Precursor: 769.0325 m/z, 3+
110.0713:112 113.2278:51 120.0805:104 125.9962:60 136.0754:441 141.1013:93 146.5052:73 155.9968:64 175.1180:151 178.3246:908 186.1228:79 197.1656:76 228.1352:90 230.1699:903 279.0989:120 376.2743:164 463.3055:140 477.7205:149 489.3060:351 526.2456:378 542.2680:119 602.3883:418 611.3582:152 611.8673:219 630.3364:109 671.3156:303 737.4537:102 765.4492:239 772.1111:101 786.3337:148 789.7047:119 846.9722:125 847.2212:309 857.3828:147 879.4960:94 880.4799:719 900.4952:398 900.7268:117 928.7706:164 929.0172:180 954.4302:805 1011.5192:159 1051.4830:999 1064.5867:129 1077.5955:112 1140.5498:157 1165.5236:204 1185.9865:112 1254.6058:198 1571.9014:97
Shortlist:
- K[TMT6plex]MLYDMENPPADEYFGR, probability 0.99
Mods: a TMT 6/10/11-plex tag on K1; Formula: C100[13C]4H154N23[15N]O31S2; Share of listed intensity explained: 62%; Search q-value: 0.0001; Taxon: Homo sapiens
Assignments:
ion	m/z
y1 +R	175.1180
y4 +YFG	542.2680
y5 +E	671.3156
y6 +D	786.3337
y7 +A	857.3828
y8 +P	954.4302
y8^2	477.7205
y9 +P	1051.4830
y9^2	526.2456
y10 +N	1165.5236
b2 +K[TMT6plex]M	489.3060
b3 +L	602.3883
b4 +Y	765.4492
b5 +D	880.4799
b6 +M	1011.5192
b7 +E	1140.5498
b8 +N	1254.6058
a4	737.4537
internal-YD	279.0989
immonium F	120.0805
immonium Y	136.0754
tag ion	230.1699

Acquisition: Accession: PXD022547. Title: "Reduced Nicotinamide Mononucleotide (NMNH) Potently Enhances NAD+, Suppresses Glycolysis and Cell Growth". Derived from Homo sapiens. The proteins were cleaved with trypsin. Note that the data were acquired on Orbitrap Fusion Lumos with HCD fragmentation.